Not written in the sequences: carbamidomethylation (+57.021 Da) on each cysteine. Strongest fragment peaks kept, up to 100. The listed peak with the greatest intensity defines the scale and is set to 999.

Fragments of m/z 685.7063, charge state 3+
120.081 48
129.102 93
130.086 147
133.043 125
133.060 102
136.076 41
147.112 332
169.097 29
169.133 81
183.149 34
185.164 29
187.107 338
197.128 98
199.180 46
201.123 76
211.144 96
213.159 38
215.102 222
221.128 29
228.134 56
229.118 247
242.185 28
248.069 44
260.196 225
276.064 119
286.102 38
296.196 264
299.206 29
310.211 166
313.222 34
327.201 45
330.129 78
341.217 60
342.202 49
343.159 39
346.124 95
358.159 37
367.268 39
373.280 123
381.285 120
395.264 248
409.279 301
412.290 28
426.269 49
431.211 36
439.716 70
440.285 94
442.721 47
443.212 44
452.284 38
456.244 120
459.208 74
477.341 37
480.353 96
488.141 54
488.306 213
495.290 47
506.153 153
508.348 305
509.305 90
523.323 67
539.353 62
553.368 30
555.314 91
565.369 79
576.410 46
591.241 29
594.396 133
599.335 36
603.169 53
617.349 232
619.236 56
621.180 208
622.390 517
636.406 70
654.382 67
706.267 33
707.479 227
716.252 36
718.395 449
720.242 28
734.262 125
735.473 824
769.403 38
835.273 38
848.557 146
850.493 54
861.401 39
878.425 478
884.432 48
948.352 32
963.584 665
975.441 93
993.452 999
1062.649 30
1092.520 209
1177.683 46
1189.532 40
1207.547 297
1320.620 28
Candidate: LPVVVGGLLDVDCTEDIIK
Assignment confidence: 0.99
PTMs: only the fixed ones
Formula: C91H155N21O30S
Calculated monoisotopic mass: 2054.0969 Da
Share of listed intensity explained: 82%
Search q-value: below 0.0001
Neutral mass: 2054.097 Da
Fragment matches: y1-18 129.102, y1-17 130.086, immonium C(cam) 133.043, y1 147.112, int(PV-28) 169.133, a2 183.149, int(DV-28) 187.107, int(PV) 197.128, int(LD-28) 201.123, b2 211.144, int(DV) 215.102, int(GGL) 228.134, int(LD) 229.118, y2-18 242.185, int(DC-28) 248.069, y2 260.196, int(DC) 276.064, int(PVV) 296.196, b3 310.211, int(VGGL) 327.201, int(DVD) 330.129, int(GGLL) 341.217, int(LLD) 342.202, int(TED) 346.124, int(EDI) 358.159, y3 373.280, a4 381.285, int(PVVV) 395.264, b4 409.279, y7^2 439.716, int(LDVD) 443.212, int(PVVVG) 452.284, int(TEDI) 459.208, a5 480.353, y4 488.306, int(DCTE) 506.153, b5 508.348, int(PVVVGG) 509.305, b6 565.369, a7 594.396, y5-18 599.335, y5 617.349, b7 622.390, a8 707.479, y6 718.395, b8 735.473, b9 848.557, y7-17 861.401, y7 878.425, b10 963.584, y8-18 975.441, y8 993.452, b11 1062.649, y9 1092.520, b12 1177.683, y10-18 1189.532, y10 1207.547, y11 1320.620

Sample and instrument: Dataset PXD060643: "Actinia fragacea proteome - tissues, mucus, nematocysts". Origin (species): Actinia fragacea. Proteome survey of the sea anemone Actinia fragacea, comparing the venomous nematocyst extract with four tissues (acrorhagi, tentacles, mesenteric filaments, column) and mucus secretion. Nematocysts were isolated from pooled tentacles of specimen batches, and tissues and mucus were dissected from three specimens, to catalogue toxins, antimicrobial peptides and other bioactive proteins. Recorded for this sample: material: nematocysts; extract: SDT buffer protein extract, trypsin digest. Digestion of the proteins employed trypsin. The instrument in this experiment was Q Exactive HF.